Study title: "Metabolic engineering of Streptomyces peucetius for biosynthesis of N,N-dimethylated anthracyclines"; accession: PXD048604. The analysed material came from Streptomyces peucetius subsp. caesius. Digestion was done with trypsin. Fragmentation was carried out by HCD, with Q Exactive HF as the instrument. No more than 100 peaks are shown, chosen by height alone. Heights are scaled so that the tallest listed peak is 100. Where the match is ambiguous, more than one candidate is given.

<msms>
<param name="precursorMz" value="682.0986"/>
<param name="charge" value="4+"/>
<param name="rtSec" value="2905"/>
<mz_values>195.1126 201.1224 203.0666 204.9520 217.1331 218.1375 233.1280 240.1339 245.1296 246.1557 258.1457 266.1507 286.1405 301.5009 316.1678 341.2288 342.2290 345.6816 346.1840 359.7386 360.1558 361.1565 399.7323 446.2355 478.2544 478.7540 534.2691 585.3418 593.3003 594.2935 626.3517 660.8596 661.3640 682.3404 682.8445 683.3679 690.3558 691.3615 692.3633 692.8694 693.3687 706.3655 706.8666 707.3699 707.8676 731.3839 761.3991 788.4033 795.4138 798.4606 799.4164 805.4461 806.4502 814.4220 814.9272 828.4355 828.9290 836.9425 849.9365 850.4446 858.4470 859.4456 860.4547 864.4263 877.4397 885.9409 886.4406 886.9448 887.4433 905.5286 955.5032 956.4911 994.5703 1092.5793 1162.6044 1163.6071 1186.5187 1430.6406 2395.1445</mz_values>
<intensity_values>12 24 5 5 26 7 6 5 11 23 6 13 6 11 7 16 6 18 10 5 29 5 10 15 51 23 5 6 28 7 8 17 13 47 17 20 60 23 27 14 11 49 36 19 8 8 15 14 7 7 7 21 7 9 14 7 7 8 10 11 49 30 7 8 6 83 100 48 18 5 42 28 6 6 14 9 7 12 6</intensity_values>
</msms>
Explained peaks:
mz,ion
246.1557,y2
446.2355,y4
593.3003,y5
690.3558,y6
345.6816,y6^2+
761.3991,y7
858.4470,y8
955.5032,y9
478.2544,y9^2+
341.2288,b3
626.3517,b12^2+
706.3655,b13^2+
885.9409,b16^2+
195.1126,internal PP
217.1331,internal PF-CO
245.1296,internal PF
266.1507,internal PPA
316.1678,internal APF
360.1558,internal PFD
218.1375,internal PF-CO isotope
342.2290,b3 isotope
346.1840,y6^2+ isotope
361.1565,internal PFD isotope
478.7540,y9^2+ isotope
691.3615,y6 isotope
706.8666,b13^2+ isotope
707.3699,b13^2+ 2nd isotope
707.8676,b13^2+ 3rd isotope
859.4456,y8 isotope
860.4547,y8 2nd isotope
886.4406,b16^2+ isotope
886.9448,b16^2+ 2nd isotope
887.4433,b16^2+ 3rd isotope
Top hit: LARPFPTARPSGC[Carbamidomethyl]PFDPPAPFAEAR - 0.99
Elemental formula: C124H185N35O33S
Theoretical neutral mass: 2724.3595 Da
Cleavages seen: 10 of 24
Taxon: Streptomyces peucetius